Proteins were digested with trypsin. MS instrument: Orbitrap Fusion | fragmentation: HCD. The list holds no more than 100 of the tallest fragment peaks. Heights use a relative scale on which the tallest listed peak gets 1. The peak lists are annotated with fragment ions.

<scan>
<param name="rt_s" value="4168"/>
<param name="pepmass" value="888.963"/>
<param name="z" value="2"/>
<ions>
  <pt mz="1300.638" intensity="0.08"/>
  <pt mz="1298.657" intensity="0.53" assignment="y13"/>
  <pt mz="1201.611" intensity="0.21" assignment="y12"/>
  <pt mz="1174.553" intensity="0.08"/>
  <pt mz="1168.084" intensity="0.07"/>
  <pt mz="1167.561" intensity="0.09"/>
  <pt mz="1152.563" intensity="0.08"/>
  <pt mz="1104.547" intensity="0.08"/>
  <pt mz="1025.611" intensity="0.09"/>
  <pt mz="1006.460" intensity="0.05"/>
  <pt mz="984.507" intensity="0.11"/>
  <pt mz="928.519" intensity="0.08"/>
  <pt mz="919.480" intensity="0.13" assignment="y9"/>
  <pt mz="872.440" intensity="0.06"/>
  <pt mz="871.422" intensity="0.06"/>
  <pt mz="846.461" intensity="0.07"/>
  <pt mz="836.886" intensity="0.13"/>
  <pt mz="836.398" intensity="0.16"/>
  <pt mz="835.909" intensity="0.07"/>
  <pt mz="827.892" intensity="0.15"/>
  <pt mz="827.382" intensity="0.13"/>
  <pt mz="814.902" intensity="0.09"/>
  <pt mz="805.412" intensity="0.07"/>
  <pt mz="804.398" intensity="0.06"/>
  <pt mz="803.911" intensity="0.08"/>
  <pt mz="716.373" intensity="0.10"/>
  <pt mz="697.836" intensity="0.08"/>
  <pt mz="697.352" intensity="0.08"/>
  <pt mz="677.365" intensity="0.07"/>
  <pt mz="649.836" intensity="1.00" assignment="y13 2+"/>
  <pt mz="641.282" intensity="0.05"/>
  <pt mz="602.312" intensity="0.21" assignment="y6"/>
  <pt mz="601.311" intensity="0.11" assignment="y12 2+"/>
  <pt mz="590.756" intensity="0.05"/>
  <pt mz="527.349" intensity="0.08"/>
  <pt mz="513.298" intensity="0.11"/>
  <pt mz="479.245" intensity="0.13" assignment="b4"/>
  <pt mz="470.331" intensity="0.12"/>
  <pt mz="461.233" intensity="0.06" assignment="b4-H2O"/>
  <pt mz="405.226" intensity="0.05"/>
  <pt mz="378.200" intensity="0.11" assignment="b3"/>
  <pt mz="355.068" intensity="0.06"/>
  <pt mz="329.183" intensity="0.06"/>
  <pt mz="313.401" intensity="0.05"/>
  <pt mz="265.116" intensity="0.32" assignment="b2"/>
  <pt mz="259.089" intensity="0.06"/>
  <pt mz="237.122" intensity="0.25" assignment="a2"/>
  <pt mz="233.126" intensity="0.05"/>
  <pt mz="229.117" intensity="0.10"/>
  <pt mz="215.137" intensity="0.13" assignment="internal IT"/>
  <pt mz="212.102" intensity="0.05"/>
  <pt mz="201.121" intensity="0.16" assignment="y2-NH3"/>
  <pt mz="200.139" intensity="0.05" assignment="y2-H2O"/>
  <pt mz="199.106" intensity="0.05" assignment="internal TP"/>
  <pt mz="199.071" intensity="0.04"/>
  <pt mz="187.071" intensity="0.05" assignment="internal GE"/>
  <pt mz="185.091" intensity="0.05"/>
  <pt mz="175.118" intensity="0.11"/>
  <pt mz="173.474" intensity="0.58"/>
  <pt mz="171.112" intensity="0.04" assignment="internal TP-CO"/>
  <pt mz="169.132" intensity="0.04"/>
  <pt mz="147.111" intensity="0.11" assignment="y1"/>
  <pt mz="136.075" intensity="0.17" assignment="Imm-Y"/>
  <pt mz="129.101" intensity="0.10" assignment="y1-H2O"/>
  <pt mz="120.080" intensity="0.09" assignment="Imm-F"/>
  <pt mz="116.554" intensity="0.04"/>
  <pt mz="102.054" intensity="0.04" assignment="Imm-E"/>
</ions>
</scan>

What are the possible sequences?
TYITPPGQGFLPGETAK (99%)